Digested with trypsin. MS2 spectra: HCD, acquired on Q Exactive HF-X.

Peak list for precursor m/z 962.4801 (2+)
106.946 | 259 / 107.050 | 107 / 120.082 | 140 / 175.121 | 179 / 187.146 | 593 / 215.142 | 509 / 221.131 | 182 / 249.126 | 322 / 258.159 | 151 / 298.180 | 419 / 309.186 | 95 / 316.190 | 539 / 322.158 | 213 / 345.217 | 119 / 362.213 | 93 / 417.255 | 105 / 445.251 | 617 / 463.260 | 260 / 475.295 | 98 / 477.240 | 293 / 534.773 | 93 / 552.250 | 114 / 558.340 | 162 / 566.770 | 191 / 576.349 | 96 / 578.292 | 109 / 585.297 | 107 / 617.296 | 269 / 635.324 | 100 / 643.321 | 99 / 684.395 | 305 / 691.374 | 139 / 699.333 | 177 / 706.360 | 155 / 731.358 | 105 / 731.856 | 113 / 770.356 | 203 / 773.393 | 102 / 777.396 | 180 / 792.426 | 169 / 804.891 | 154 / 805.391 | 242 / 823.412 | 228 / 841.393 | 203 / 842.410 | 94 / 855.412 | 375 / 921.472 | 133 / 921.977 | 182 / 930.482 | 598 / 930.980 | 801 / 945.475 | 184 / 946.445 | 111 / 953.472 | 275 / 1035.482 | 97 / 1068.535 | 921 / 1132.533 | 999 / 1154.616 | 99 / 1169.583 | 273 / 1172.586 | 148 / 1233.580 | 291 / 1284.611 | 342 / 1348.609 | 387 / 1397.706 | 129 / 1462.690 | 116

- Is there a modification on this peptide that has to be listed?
  Yes, this peptide has oxidation on M16.

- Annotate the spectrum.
  Imm-F at 120.082 | y1 at 175.121 | a2 at 187.146 | b2 at 215.142 | int(TF-CO) at 221.131 | int(TF) at 249.126 | y2-CH4SO at 258.159 | b3-H2O at 298.180 | b3 at 316.190 | y2 at 322.158 | int(ITF) at 362.213 | b4-H2O at 445.251 | b4 at 463.260 | int(ITFL) at 475.295 | int(TFLD) at 477.240 | y10-CH4SO²⁺ at 534.773 | y4 at 552.250 | b5-H2O at 558.340 | y10²⁺ at 566.770 | b5 at 576.349 | y11-CH4SO²⁺ at 585.297 | y11²⁺ at 617.296 | y5-CH4SO at 635.324 | b6 at 691.374 | y6-CH4SO at 706.360 | y13²⁺ at 731.358 | y13²⁺ M+1 at 731.856 | y6 at 770.356 | y7-CH4SO at 777.396 | b7 at 792.426 | y14²⁺ at 804.891 | y14²⁺ M+1 at 805.391 | y15-CH4SO²⁺ at 823.412 | y7 at 841.393 | y15²⁺ at 855.412 | p-CH4SO²⁺ at 930.482 | p-CH4SO²⁺ M+1 at 930.980 | p-H2O²⁺ at 953.472 | y9 at 1035.482 | y10-CH4SO at 1068.535 | y10 at 1132.533 | y11-CH4SO at 1169.583 | y11 at 1233.580 | y12-CH4SO at 1284.611 | y12 at 1348.609

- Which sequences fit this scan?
  1) TITFLDTPGHAAFTEM[+15.9949]R, probability 99%

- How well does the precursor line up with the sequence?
  m/z (calc) = 962.4671; error = +13.5 ppm.